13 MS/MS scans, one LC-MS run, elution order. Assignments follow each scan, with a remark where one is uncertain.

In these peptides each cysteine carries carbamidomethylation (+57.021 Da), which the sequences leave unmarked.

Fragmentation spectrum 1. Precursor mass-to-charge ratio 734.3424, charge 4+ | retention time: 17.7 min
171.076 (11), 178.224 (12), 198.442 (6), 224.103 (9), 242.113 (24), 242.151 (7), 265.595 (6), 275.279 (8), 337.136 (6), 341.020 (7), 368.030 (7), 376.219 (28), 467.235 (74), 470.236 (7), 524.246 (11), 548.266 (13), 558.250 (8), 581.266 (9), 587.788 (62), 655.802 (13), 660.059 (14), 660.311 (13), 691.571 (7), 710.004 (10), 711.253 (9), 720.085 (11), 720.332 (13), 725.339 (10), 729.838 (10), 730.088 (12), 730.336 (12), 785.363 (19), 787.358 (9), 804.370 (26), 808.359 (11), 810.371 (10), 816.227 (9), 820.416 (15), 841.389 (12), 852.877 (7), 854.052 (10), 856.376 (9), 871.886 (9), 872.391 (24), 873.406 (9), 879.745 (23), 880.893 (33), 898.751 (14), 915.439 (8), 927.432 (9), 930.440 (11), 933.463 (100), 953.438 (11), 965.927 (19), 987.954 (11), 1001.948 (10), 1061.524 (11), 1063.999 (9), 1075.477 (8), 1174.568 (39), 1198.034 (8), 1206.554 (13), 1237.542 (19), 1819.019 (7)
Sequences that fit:
1. GPSGPQGP[Oxidation]GGPP[Oxidation]GP[Oxidation]KGNSGEP[Oxidation]GAP[Oxidation]GSKGDTGAK (prob. 35%)
2. other (prob. 65%)
What each peak is:
  376.219 y4+
  548.266 y6+
  820.416 y9+
  933.463 y10+
  467.235 y10++
  1061.524 y12+
  1174.568 y13+
  587.788 y13++
  930.440 y20++
  1063.999 y23++
  785.363 y26+++
  804.370 y27+++
  927.432 y31+++
  720.085 y32++++
  242.113 b3+
  524.246 b6+
  581.266 b7+
  808.359 b10+
  1075.477 b13+
  880.893 b20++
  965.927 b22++
  224.103 b3-H2O+
  871.886 b20-H2O++
  729.838 p-H2O++++
  730.088 p-NH3++++
  171.076 internal GP[Oxidation]
  242.151 internal P[Oxidation]K
  558.250 internal P[Oxidation]GSKGD
  720.332 y32++++ isotope
  730.336 p-NH3++++ isotope

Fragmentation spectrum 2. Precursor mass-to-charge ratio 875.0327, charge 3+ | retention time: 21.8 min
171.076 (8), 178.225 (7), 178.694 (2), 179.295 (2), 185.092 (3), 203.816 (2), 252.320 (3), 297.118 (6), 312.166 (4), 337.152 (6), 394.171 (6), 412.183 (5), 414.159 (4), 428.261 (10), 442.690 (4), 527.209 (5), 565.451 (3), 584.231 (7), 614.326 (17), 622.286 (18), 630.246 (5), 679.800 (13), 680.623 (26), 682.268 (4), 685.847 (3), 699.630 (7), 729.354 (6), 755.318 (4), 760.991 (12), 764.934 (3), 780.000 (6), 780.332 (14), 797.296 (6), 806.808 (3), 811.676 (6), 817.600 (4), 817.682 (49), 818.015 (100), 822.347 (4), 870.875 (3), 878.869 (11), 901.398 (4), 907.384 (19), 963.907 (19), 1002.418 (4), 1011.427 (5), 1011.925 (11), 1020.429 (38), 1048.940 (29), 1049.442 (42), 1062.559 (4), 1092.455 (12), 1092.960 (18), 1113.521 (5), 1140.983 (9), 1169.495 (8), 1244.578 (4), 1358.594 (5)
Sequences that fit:
1. GDP[Oxidation]GPSGP[Oxidation]P[Oxidation]GP[Oxidation]P[Oxidation]GDDGERGDDGEVGPR (prob. 70%)
2. other (prob. 30%)
What each peak is:
  428.261 y4+
  614.326 y6+
  729.354 y7+
  901.398 y9+
  622.286 y12++
  1358.594 y13+
  679.800 y13++
  822.347 y16++
  878.869 y17++
  907.384 y18++
  963.907 y19++
  1020.429 y20++
  1048.940 y21++
  1092.455 y22++
  1140.983 y23++
  1169.495 y24++
  780.000 y24+++
  817.682 y25+++
  527.209 b6+
  584.231 b7+
  312.166 y3-NH3+
  442.690 y9-NH3++
  1011.427 y20-H2O++
  1011.925 y20-NH3++
  412.183 internal P[Oxidation]GPSG
  780.332 y24+++ isotope
  818.015 y25+++ isotope
  1049.442 y21++ isotope
  1092.960 y22++ isotope

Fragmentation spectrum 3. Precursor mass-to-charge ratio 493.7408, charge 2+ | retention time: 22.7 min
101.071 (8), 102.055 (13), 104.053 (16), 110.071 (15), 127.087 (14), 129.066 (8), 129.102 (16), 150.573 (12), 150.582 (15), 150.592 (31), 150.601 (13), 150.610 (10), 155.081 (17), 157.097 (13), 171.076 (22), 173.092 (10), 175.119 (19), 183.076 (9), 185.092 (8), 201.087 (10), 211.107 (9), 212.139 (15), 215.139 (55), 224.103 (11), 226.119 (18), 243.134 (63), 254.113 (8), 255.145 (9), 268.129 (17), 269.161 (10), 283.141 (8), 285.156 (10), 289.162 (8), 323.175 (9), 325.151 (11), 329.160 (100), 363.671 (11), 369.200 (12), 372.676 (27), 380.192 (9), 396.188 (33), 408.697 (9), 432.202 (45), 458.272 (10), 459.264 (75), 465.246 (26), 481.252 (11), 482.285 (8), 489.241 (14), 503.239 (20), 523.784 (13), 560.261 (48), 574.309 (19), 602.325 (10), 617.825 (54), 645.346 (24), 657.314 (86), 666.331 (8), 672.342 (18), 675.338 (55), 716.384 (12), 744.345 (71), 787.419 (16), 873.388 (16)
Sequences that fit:
1. LESPGAPCR (prob. 99%)
PTMs: only the fixed ones; From protein: Protein deacetylase HDAC6 (HDAC6, Q9UBN7); Residues: 410-418; Taxon: Homo sapiens; Order not fixed by the main ion series: P7-C8
What each peak is:
  175.119 y1+
  432.202 y3+
  503.239 y4+
  560.261 y5+
  657.314 y6+
  329.160 y6++
  744.345 y7+
  372.676 y7++
  873.388 y8+
  243.134 b2+
  363.671 y7-H2O++
  215.139 a2+
  101.071 internal GA-CO
  127.087 internal PG-CO
  129.066 internal GA
  155.081 internal PG
  157.097 internal SP-CO
  185.092 internal SP
  226.119 internal PGA
  102.055 immonium E

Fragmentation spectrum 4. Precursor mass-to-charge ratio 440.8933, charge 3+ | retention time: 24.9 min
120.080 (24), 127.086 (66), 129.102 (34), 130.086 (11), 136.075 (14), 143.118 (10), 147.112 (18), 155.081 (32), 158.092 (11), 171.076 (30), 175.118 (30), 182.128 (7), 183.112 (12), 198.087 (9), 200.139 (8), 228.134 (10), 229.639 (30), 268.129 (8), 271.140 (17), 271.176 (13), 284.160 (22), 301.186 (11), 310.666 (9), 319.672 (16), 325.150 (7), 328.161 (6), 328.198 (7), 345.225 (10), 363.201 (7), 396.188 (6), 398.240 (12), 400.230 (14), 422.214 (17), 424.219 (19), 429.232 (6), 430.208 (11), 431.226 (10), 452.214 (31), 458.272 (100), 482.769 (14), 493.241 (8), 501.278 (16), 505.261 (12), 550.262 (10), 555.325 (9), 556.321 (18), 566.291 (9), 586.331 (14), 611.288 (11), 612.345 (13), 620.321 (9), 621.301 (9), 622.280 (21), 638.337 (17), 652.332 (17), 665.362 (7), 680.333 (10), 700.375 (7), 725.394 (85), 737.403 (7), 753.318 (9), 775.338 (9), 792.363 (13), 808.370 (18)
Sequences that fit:
1. GPP[Oxidation]GPAGANGAP[Oxidation]GLR (prob. 65%)
2. other (prob. 35%)
What each peak is:
  175.118 y1+
  345.225 y3+
  458.272 y4+
  229.639 y4++
  586.331 y6+
  700.375 y7+
  155.081 b2+
  268.129 b3+
  325.150 b4+
  493.241 b6+
  550.262 b7+
  621.301 b8+
  792.363 b10+
  158.092 y1-NH3+
  271.176 y2-NH3+
  328.198 y3-NH3+
  775.338 b10-NH3+
  127.086 a2+
  284.160 internal P[Oxidation]GL
  396.188 internal P[Oxidation]GPAG

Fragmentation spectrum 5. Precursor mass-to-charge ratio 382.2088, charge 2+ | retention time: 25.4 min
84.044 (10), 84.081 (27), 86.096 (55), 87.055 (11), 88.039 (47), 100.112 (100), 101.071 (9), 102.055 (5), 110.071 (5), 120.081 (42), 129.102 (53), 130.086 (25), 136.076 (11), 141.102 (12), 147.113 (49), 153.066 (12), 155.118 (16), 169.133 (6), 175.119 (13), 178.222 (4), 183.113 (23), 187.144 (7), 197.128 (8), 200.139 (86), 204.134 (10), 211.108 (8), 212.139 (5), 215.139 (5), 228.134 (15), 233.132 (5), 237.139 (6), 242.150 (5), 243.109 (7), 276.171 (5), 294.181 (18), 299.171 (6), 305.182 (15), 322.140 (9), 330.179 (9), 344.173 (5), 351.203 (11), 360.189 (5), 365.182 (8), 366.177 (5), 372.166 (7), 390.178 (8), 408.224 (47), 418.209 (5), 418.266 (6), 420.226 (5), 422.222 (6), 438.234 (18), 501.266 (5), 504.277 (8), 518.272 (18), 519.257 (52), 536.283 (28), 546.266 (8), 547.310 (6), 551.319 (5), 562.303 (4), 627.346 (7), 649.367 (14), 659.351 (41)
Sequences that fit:
1. NLQGGFK (prob. 99%)
PTMs: none; From protein: Fibulin-5 (FBLN5, Q9UBX5); Residues: 307-313; Taxon: Homo sapiens; Order not fixed by the main ion series: none
What each peak is:
  147.113 y1+
  294.181 y2+
  351.203 y3+
  408.224 y4+
  536.283 y5+
  649.367 y6+
  228.134 b2+
  129.102 y1-H2O+
  130.086 y1-NH3+
  276.171 y2-H2O+
  519.257 y5-NH3+
  211.108 b2-NH3+
  87.055 a1+
  200.139 a2+
  242.150 internal LQ
  243.109 internal QGG
  299.171 internal LQG
  390.178 internal QGGF
  84.044 immonium Q-NH3
  84.081 immonium K-NH3
  86.096 immonium L/I
  101.071 immonium Q
  120.081 immonium F

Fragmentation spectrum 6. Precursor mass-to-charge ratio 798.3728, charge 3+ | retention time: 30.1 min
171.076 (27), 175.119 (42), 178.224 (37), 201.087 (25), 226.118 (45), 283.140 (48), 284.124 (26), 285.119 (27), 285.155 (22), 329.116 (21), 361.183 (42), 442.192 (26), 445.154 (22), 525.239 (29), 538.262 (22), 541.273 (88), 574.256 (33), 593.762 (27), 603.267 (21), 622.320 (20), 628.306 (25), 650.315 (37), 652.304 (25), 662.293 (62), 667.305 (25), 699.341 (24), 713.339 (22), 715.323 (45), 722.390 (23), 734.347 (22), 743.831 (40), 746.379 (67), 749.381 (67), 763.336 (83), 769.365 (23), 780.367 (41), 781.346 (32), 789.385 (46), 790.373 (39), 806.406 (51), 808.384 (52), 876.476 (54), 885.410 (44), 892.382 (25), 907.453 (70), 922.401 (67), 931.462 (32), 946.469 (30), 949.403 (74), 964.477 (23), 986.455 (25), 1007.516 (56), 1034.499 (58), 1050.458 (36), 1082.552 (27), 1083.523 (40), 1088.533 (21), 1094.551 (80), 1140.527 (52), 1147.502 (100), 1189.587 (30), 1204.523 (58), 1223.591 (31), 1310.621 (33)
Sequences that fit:
1. TGP[Oxidation]P[Oxidation]GPP[Oxidation]GVVGPQGPTGETGPM[Oxidation]GER (prob. 35%)
2. TGP[Oxidation]P[Oxidation]GPP[Oxidation]GVVGPQGPTGETGP[Oxidation]MGER (prob. 25%)
3. other (prob. 40%)
The site of the modification is ambiguous.
What each peak is (best match):
  175.119 y1+
  361.183 y3+
  662.293 y6+
  763.336 y7+
  892.382 y8+
  949.403 y9+
  1050.458 y10+
  1147.502 y11+
  574.256 y11++
  1204.523 y12+
  715.323 y14++
  743.831 y15++
  442.192 b5+
  808.384 b9+
  907.453 b10+
  964.477 b11+
  1189.587 b13+
  541.273 y5-CH4SO+
  699.341 y7-CH4SO+
  885.410 y9-CH4SO+
  986.455 y10-CH4SO+
  1140.527 y12-CH4SO+
  593.762 y12-H2O++
  790.373 b9-H2O+
  946.469 b11-H2O+
  283.140 internal GPQ
  284.124 internal GP[Oxidation]P[Oxidation]
  538.262 internal PQGPTG

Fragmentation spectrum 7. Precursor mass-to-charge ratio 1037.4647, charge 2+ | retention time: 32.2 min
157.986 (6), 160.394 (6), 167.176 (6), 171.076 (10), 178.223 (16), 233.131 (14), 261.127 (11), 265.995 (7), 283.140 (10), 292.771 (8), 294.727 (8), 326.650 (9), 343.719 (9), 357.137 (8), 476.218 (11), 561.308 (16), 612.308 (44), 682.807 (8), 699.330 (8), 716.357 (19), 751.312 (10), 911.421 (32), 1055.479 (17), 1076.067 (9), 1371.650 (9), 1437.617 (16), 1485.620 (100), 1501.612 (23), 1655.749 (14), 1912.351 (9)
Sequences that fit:
1. M[Oxidation]ISAGLP[Oxidation]GEMGSP[Oxidation]GEP[Oxidation]GPP[Oxidation]GR (prob. 30%)
2. M[Oxidation]ISAGLPGEM[Oxidation]GSP[Oxidation]GEP[Oxidation]GPP[Oxidation]GR (prob. 5%)
3. other (prob. 65%)
The site of the modification is ambiguous.
What each peak is (best match):
  612.308 y6+
  911.421 y9+
  1055.479 y11+
  1485.620 y15+
  1655.749 y17+
  261.127 b2+
  476.218 b5+
  233.131 a2+
  171.076 internal P[Oxidation]G

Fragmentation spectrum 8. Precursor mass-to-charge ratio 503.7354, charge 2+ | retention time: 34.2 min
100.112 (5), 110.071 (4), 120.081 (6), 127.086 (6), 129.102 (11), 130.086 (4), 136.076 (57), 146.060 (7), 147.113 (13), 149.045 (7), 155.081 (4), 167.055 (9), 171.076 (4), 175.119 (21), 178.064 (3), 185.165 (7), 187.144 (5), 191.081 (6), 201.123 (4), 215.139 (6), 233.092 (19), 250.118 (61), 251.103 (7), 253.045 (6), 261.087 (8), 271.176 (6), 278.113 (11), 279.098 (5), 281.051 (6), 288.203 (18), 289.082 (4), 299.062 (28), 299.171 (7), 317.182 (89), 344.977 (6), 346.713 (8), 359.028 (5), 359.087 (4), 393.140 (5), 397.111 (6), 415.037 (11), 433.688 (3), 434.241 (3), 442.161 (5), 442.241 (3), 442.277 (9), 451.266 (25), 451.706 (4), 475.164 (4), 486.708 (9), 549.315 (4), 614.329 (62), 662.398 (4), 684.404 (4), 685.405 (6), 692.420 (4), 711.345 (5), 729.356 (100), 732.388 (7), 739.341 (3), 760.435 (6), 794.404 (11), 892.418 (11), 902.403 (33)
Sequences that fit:
1. NYDYYIR (prob. 99%)
PTMs: none; From protein: Dermatopontin (DPT, Q07507); Residues: 163-169; Taxon: Homo sapiens; Order not fixed by the main ion series: none
What each peak is:
  175.119 y1+
  288.203 y2+
  451.266 y3+
  614.329 y4+
  729.356 y5+
  892.418 y6+
  278.113 b2+
  393.140 b3+
  271.176 y2-NH3+
  434.241 y3-NH3+
  711.345 y5-H2O+
  261.087 b2-NH3+
  250.118 a2+
  251.103 internal YD-CO
  279.098 internal YD
  442.161 internal YDY
  136.076 immonium Y

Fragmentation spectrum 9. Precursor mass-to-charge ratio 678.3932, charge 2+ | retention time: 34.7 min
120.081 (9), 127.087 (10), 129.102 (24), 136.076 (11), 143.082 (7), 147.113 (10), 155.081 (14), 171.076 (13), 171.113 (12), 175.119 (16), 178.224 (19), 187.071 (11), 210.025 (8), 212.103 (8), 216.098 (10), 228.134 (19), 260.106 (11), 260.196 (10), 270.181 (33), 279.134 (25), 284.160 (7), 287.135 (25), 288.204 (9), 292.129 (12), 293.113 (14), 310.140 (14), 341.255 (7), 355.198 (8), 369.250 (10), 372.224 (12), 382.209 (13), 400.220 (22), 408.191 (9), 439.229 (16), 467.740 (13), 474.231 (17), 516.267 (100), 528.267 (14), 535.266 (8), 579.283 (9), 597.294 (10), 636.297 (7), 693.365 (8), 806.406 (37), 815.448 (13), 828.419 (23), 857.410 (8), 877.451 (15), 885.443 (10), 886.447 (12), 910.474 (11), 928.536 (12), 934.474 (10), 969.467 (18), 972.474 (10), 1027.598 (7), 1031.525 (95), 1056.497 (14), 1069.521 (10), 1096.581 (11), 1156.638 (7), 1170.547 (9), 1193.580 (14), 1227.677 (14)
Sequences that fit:
1. KAEVLSEEPILK (prob. 90%)
PTMs: none; From protein: eIF5-mimic protein 2 (BZW1, Q7L1Q6); Residues: 368-379; Taxon: Homo sapiens; Order not fixed by the main ion series: S6-E8, P9-I10
What each peak is:
  147.113 y1+
  260.196 y2+
  815.448 y7+
  928.536 y8+
  1027.598 y9+
  1156.638 y10+
  1227.677 y11+
  886.447 b8+
  1096.581 b10+
  129.102 y1-H2O+

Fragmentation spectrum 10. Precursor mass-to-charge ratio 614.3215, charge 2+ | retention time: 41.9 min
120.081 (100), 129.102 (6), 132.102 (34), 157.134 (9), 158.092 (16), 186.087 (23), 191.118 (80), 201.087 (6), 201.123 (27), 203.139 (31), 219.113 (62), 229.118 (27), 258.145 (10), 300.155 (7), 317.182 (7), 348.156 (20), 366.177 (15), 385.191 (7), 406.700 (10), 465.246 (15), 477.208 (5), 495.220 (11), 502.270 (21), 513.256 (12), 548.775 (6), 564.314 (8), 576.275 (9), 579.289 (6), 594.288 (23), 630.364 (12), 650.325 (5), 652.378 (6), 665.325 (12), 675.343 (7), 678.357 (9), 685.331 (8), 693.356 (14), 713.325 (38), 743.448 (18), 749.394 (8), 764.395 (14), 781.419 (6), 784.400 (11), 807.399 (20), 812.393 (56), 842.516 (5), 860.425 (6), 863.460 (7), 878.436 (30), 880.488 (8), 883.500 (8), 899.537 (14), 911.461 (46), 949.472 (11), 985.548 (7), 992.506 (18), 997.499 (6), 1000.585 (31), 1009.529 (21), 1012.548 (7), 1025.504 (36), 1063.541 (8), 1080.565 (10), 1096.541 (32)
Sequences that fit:
1. FAEVEHVVNAI (prob. 99%)
PTMs: none; From protein: L-xylulose reductase (DCXR, Q7Z4W1); Residues: 209-219; Taxon: Homo sapiens; Order not fixed by the main ion series: none
What each peak is:
  132.102 y1+
  203.139 y2+
  317.182 y3+
  652.378 y6+
  781.419 y7+
  880.488 y8+
  1009.529 y9+
  1080.565 y10+
  219.113 b2+
  348.156 b3+
  713.325 b6+
  812.393 b7+
  406.700 b7++
  911.461 b8+
  1025.504 b9+
  513.256 b9++
  1096.541 b10+
  548.775 b10++
  300.155 y3-NH3+
  764.395 y7-NH3+
  863.460 y8-NH3+
  992.506 y9-NH3+
  1063.541 y10-NH3+
  191.118 a2+
  685.331 a6+
  784.400 a7+
  158.092 internal NA-CO
  186.087 internal NA
  201.087 internal AE
  201.123 internal EV-CO
  229.118 internal EV
  366.177 internal VEH
  465.246 internal VEHV
  495.220 internal EVEH
  120.081 immonium F

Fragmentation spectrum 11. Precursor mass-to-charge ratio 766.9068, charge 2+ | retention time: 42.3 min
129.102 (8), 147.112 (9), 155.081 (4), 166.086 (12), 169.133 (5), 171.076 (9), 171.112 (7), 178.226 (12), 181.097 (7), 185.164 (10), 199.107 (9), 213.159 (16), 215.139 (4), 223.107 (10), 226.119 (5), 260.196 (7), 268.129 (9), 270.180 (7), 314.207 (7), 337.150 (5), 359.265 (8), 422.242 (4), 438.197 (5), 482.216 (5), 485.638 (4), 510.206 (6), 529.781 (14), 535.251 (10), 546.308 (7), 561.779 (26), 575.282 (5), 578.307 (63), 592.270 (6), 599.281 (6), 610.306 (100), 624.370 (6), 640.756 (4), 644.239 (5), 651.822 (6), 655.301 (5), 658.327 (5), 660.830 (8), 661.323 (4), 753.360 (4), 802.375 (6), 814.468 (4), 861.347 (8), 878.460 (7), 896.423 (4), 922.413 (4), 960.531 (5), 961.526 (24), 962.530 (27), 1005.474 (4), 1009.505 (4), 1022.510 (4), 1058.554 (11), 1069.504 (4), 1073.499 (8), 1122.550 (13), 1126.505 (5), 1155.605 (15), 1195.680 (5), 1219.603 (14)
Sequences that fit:
1. VLTPP[Oxidation]MGTVM[Oxidation]DVLK (prob. 65%)
2. VLTPPM[Oxidation]GTVM[Oxidation]DVLK (prob. 10%)
3. other (prob. 25%)
The site of the modification is ambiguous.
What each peak is (best match):
  147.112 y1+
  260.196 y2+
  359.265 y3+
  878.460 y8+
  1009.505 y9+
  1122.550 y10+
  561.779 y10++
  1219.603 y11+
  610.306 y11++
  660.830 y12++
  213.159 b2+
  314.207 b3+
  129.102 y1-H2O+
  814.468 y8-CH4SO+
  1058.554 y10-CH4SO+
  529.781 y10-CH4SO++
  1155.605 y11-CH4SO+
  578.307 y11-CH4SO++
  651.822 y12-H2O++
  185.164 a2+
  599.281 internal PP[Oxidation]MGTV

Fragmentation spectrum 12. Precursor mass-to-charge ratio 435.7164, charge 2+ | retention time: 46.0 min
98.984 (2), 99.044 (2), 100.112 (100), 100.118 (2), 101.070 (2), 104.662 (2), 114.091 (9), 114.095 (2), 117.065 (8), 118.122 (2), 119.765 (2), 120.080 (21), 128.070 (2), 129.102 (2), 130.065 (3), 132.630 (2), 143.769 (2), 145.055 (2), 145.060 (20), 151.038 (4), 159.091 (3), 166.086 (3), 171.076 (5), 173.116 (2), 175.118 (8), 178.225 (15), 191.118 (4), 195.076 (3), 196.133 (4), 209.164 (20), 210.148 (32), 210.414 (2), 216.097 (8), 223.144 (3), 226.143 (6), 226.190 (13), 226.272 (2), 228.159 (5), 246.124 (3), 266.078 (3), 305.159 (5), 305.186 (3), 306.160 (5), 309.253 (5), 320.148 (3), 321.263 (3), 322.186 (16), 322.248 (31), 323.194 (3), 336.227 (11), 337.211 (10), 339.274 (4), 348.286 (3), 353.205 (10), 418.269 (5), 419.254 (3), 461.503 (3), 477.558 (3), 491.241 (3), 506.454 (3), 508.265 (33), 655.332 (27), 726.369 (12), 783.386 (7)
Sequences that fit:
1. SGAFWFR (prob. 99%)
PTMs: none; From protein: Microfibril-associated glycoprotein 4 (MFAP4, P55083); Residues: 204-210; Taxon: Homo sapiens; Order not fixed by the main ion series: none
What each peak is:
  175.118 y1+
  322.186 y2+
  508.265 y3+
  655.332 y4+
  726.369 y5+
  783.386 y6+
  145.060 b2+
  216.097 b3+
  305.159 y2-NH3+
  491.241 y3-NH3+
  117.065 a2+
  120.080 immonium F
  159.091 immonium W

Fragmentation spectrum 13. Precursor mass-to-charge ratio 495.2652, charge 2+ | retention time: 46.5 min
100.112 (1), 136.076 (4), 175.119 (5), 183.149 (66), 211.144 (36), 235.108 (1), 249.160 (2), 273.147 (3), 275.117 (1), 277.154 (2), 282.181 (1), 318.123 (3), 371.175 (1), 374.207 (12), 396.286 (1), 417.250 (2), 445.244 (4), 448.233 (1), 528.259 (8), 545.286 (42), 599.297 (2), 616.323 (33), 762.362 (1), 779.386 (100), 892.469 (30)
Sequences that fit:
1. PLYAPLCR (prob. 99%)
PTMs: only the fixed ones; From protein: All-trans-retinol dehydrogenase [NAD(+)] ADH4 (ADH4, P08319); Residues: 93-100; Taxon: Homo sapiens; Order not fixed by the main ion series: L6-C7
What each peak is:
  175.119 y1+
  448.233 y3+
  545.286 y4+
  273.147 y4++
  616.323 y5+
  779.386 y6+
  892.469 y7+
  211.144 b2+
  374.207 b3+
  445.244 b4+
  318.123 y2-NH3+
  528.259 y4-NH3+
  599.297 y5-NH3+
  762.362 y6-NH3+
  183.149 a2+
  417.250 a4+
  235.108 internal YA
  249.160 internal LY-CO
  277.154 internal LY
  282.181 internal APL
  371.175 internal PLC
  136.076 immonium Y

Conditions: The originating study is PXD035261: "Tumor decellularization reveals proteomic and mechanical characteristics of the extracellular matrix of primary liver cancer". Sample: Homo sapiens. The study characterizes the extracellular matrix of primary liver cancers (hepatocellular carcinoma and cholangiocarcinoma) by decellularizing tumor and adjacent liver tissue and profiling the matrix proteome, alongside mechanical testing. Tumor and adjacent non-tumor matrix scaffolds from patients were analyzed by label-free proteomics, some with repeat injections. Protease used: trypsin. These are HCD spectra acquired on Orbitrap Fusion Lumos.